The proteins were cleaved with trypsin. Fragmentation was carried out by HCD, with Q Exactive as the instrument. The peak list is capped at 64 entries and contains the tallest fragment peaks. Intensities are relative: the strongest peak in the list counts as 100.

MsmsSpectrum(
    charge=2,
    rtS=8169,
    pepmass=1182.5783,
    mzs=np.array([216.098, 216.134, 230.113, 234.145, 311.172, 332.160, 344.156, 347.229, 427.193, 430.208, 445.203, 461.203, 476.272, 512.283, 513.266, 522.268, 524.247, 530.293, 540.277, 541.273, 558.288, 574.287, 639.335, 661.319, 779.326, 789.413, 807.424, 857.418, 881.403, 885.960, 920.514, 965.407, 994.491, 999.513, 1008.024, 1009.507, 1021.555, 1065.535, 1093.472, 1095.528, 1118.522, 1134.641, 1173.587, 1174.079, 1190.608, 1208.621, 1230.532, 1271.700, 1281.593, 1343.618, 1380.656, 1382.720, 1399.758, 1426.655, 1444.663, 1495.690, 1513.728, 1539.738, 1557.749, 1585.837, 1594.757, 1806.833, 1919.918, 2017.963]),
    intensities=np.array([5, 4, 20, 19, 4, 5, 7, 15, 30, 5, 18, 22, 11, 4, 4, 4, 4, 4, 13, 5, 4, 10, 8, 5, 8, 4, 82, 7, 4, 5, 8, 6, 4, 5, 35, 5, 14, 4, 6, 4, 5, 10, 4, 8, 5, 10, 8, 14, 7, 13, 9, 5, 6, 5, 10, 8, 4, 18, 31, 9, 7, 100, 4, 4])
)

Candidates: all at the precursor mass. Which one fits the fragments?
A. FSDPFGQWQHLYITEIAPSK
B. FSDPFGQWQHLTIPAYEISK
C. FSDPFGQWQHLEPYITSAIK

B. The counts of b and y ions that match are 14 for A, 20 for B and 13 for C.

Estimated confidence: 0.90
Explained peaks:
y2-18	216.134
y2	234.145
internal-PAY	332.160
y3	347.229
internal-PFGQ	430.208
internal-PAYE	461.203
y4	476.272
internal-PAYEI	574.287
y5	639.335
internal-PAYEIS	661.319
y7-18	789.413
y7	807.424
y15^2+	885.960
y8	920.514
b8	965.407
y17-17^2+	999.513
y17^2+	1008.024
y9	1021.555
y18^2+	1065.535
b9	1093.472
y10	1134.641
prec-18^2+	1173.587
prec-17^2+	1174.079
b10	1230.532
y11	1271.700
b11	1343.618
y12-17	1382.720
y12	1399.758
b12-18	1426.655
b12	1444.663
b13-18	1539.738
b13	1557.749
y13	1585.837